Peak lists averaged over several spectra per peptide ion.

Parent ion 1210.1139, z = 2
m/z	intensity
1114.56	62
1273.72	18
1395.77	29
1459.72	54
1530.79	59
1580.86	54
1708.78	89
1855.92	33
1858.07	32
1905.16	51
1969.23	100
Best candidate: (itraq8)-GHYLNATAGTC(cam)EEM(ox)IK(itraq8)
Assignment confidence: 0.90
Calculated mass: 2418.2133 Da | Share of listed intensity explained: 54% | Bonds covered: 4 of 15 | Order not shown by the fragments: G1-N5, T7-E13, I15-K16
Fragment annotation: 1708.78: b13, 1114.56: b8-H2O, 1530.79: y11, 1459.72: y10, 1855.92: b14, 1273.72: b10-NH3

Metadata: Origin (species): Arabidopsis thaliana. Fragmentation type: CID. Fragment masses are of low resolution, good to about 0.5 m/z.